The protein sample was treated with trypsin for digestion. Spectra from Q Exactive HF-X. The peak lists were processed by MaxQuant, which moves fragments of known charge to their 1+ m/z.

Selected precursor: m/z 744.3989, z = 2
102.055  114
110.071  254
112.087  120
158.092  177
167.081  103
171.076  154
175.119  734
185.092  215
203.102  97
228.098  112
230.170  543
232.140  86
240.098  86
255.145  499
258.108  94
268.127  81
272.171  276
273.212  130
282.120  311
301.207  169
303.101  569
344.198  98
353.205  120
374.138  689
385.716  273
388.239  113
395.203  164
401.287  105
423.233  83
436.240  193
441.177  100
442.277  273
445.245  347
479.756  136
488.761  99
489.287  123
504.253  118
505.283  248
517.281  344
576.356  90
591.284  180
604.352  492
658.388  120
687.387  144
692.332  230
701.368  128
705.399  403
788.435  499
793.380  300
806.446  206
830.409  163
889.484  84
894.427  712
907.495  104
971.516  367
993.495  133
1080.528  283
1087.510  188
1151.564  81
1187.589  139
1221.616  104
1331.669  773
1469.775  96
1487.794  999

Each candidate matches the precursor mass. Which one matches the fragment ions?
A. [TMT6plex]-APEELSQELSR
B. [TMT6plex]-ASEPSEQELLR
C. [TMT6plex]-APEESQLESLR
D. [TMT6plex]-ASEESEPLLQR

[TMT6plex]-ASEPSEQELLR, option B. Matched b and y ion counts: 3 for A, 11 for B, 3 for C and 6 for D.

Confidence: 99%
Peak labels:
mz,ion
102.06,Imm-E
112.09,Imm-R-17
158.09,y1-17
175.12,y1
230.17,cleaved tag
273.21,a1
301.21,b1
388.24,b2
401.29,y3
489.29,a3
517.28,b3
658.39,y5
701.37,b5
830.41,b6
971.52,y8
1087.51,b8
1187.59,y10
1487.79,precursor